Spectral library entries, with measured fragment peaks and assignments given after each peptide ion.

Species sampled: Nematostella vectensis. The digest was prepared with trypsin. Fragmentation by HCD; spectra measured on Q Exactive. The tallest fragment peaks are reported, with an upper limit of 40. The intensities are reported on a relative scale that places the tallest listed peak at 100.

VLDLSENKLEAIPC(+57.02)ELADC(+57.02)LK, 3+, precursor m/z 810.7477
169.097|12, 185.165|24 a2, 201.123|8 internal LS
212.102|8, 213.159|14 b2, 229.118|10 internal LD
232.075|11, 242.149|8, 258.090|14 internal PC(+57.02)
282.182|8 internal AIP, 328.187|19 b3, 345.159|8
387.133|15 internal PC(+57.02)E, 410.240|13, 420.229|12 y3
500.219|7 internal IPC(+57.02)E, 535.253|10 y4, 553.254|81 y9++
606.291|15 y5, 686.271|8, 688.383|21
719.376|13 y6, 742.864|27, 772.383|13
797.341|11, 801.412|10, 838.432|8
848.420|15 y7, 858.437|12, 885.461|10
981.537|8, 985.493|9, 1000.499|7
1008.447|17 y8, 1105.501|100 y9, 1113.580|8
1141.606|7 b10, 1212.648|33 b11, 1325.733|13 b12
1484.726|14
Confidence: secure

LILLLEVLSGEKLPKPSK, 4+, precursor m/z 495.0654
199.107|9, 199.180|100 a2, 201.123|9 internal LS
215.139|6 internal LE-CO, 227.103|15, 227.175|44 b2
233.165|17, 243.134|13 internal LE, 261.160|9
326.171|6, 331.197|33 y3, 340.259|17 b3
342.202|7 internal LEV, 351.873|7, 356.218|6 internal LLE
414.259|6, 453.346|6 b4, 469.301|6 internal LLLE
492.297|7 y9++, 515.283|9, 527.306|29
529.309|18, 535.813|27 y10++, 556.345|18 y5
583.849|6, 592.355|29 y11++, 641.890|18 y12++
669.428|8 y6, 697.408|8 y13-H2O++, 706.410|24 y13++
728.446|9, 762.954|40 y14++, 797.522|6 y7
819.497|12 y15++, 827.502|7, 924.527|7
969.565|6, 1070.616|9 y10, 1183.708|6 y11
1184.693|9
Confidence: secure

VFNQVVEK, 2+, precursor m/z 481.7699
70.066|32, 72.081|100 imm(V), 74.061|9
84.045|8 imm(E-H2O), 84.081|17 imm(K-NH3), 86.097|26
87.056|5 imm(N), 101.071|8 imm(Q), 104.053|10
106.049|5, 110.071|8, 119.082|13
120.081|74 imm(F), 129.102|31 y1-H2O, 130.086|9 y1-NH3
136.076|6, 145.097|4, 147.113|15 y1
175.119|6, 201.123|9, 204.134|3
219.149|69 a2, 240.134|4, 243.109|13 internal NQ
247.144|15 b2, 258.145|8 y2-H2O, 262.085|9
276.155|9 y2, 342.177|13 internal NQV, 375.223|12 y3
432.235|4 y7++, 441.248|5 internal NQVV, 474.292|8 y4
489.245|4 b4, 514.300|4, 601.330|11
602.344|7, 700.398|9, 716.393|29 y6
863.462|8 y7
Confidence: secure

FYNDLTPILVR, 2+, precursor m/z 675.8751
97.933|4, 104.053|4, 110.072|10
113.071|7, 115.625|3, 120.081|94 imm(F)
129.102|18, 133.043|4, 136.076|87 imm(Y)
147.113|5, 161.074|6, 175.119|22 y1
185.165|4, 211.143|4 internal PI, 230.077|9 internal ND
232.111|4, 274.187|4 y2, 278.113|6 internal YN
280.110|11, 283.144|100 a2, 308.107|5
311.139|24 b2, 324.228|5 internal PIL, 343.162|9 internal NDL
387.272|7 y3, 393.140|10 internal YND, 425.180|6 b3
461.202|4, 540.209|12 b4, 597.408|76 y5
608.272|4, 654.432|7, 698.455|52 y6
715.427|4, 811.540|33 y7, 926.566|26 y8
1023.590|7 y9-NH3, 1040.608|64 y9, 1042.582|6
1203.679|3 y10
Confidence: secure

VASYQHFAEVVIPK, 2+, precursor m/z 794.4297
110.072|6 imm(H), 120.081|8 imm(F), 129.102|23 y1-H2O
130.086|6 y1-NH3, 136.076|7 imm(Y), 143.118|3 a2
147.113|14 y1, 171.113|6 b2, 175.119|4
221.128|8, 226.155|17 y2-H2O, 233.165|2
240.134|2 b3-H2O, 244.166|100 y2, 249.123|4
258.145|5 b3, 357.250|7 y3, 403.197|2 b4-H2O
517.243|7 b9++, 520.802|2, 566.775|5 b10++
595.192|2, 658.312|4, 683.353|2
686.327|5 b6, 709.880|2, 796.430|3
833.393|6 b7, 838.445|5, 883.410|11
894.401|3, 902.534|3 y8, 904.427|5 b8
938.486|2, 1033.473|13 b9, 1039.593|6 y9
1132.540|18 b10, 1148.547|2, 1231.612|19 b11
1344.696|12 b12
Confidence: secure

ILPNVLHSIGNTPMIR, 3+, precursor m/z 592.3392
129.102|23, 175.119|28 y1, 199.180|100 a2
212.103|47 internal PN, 227.175|40 b2, 228.134|30
233.165|50, 251.150|20 internal LH, 258.652|11 y4++
261.160|27, 281.162|10, 288.203|13 y2
311.171|54 internal PNV, 324.676|13, 350.219|11 internal VLH
377.234|12, 424.257|19 internal LPNV, 511.276|13
516.295|44 y4, 517.286|28, 561.317|19 internal PNVLH
563.297|23 y10++, 582.809|17, 617.346|10 y5
648.345|11 internal PNVLHS, 726.397|18 y13++, 730.409|18
753.464|16, 765.905|16 y14-H2O++, 766.413|17 y14-NH3++
774.918|89 y14++, 788.405|40 y7, 809.398|21
845.435|63, 901.495|16 y8, 922.480|32
958.518|35, 988.523|43 y9, 1125.581|41 y10
1238.672|17 y11
Confidence: secure